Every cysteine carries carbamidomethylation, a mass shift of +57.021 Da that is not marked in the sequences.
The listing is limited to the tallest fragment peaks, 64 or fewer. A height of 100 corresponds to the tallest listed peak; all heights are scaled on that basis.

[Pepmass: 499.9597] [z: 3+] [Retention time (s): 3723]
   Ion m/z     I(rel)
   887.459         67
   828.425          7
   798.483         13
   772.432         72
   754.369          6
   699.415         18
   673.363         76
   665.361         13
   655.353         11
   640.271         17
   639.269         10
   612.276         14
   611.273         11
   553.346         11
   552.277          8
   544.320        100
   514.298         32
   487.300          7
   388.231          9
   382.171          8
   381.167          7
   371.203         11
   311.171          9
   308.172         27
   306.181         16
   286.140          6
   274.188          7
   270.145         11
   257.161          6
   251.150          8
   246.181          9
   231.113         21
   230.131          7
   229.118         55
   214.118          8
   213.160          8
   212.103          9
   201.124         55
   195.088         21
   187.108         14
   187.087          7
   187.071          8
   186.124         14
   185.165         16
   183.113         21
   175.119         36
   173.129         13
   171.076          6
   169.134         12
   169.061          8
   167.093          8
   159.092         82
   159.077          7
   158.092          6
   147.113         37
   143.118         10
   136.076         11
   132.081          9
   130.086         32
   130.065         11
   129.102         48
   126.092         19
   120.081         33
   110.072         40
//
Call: EGLSTVIVGKPNVGK 0.90
Mass error: +0.7 ppm | Intensity explained: 17% | Backbone bonds with an ion: 5 of 14 | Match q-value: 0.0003 | Taxon: Staphylococcus aureus
Fragment matches:
y1	147.113
y5	514.298
y7	699.415
y8	798.483
b2	187.071
y1-H2O	129.102
y1-NH3	130.086
y2-H2O	186.124
y2-NH3	187.108
b2-H2O	169.061
a2	159.077
Looks chimeric with: IDVEGVNVR (2+), giving y1 175.119, b2 229.118, y2 274.188, y3 388.231, y4 487.300, y5 544.320, y6 673.363, y7 772.432, y8 887.459

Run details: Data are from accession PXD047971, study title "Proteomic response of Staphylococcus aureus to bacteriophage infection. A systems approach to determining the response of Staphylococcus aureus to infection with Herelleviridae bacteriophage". The sample under study is from Staphylococcus aureus. Sample details: strain: SA191REV (sequence type 239); material: cells; medium: LB. The protein sample was treated with trypsin for digestion. These spectra were measured on Q Exactive HF.